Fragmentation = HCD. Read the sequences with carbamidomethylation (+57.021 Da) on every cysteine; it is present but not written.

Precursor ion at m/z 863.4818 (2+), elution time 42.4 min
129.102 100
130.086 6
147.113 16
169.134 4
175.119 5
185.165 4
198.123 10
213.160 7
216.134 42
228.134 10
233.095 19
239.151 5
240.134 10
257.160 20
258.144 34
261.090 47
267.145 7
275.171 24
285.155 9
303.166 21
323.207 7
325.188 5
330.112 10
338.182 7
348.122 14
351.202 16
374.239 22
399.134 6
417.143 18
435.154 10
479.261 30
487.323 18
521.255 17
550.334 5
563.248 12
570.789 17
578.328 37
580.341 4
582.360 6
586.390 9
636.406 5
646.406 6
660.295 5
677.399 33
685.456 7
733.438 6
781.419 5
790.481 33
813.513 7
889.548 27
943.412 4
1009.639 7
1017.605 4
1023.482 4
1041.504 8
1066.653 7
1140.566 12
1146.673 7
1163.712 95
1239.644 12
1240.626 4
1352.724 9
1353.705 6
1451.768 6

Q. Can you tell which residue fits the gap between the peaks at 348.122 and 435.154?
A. The separation is 87.032, consistent with serine (S) at residue mass 87.032.

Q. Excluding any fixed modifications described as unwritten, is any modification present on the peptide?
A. No, nothing to report.

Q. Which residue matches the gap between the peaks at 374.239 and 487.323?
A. The distance between the peaks is 113.084, which fits the residue mass of leucine or isoleucine (L/I), 113.084.

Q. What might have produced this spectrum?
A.
1) MESSKPGPVQVVLVQK, probability 0.99

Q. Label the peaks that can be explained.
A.
- y1, 147.113
- y2, 275.171
- y3, 374.239
- y4, 487.323
- y5, 586.390
- y6, 685.456
- y7, 813.513
- y9, 1009.639
- y10, 1066.653
- y11, 1163.712
- y11²⁺, 582.360
- y12²⁺, 646.406
- y14²⁺, 733.438
- b2, 261.090
- b3, 348.122
- b4, 435.154
- b5, 563.248
- b6, 660.295
- b10, 1041.504
- b10²⁺, 521.255
- b11, 1140.566
- b11²⁺, 570.789
- b12, 1239.644
- b13, 1352.724
- y1-H2O, 129.102
- y1-NH3, 130.086
- y2-H2O, 257.160
- y2-NH3, 258.144
- y11-NH3, 1146.673
- b3-H2O, 330.112
- b4-H2O, 417.143
- b10-H2O, 1023.482
- b15-H2O²⁺, 781.419
- a2, 233.095
- int. VL-CO, 185.165
- int. SK-H2O, 198.123
- int. VL, 213.160
- int. SK, 216.134
- int. VQ, 228.134
- int. SSK-H2O, 285.155
- int. SSK, 303.166
- int. PVQ, 325.188
- int. PGPV, 351.202
- int. PGPVQ, 479.261
- int. PGPVQV, 578.328
- int. PVQVVL, 636.406

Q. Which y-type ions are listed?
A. y1, y2, y3, y4, y5, y6, y7, y9, y10, y11, y12 and y14.

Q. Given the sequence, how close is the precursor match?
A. -0.3 ppm, based on a calculated m/z of 863.4820.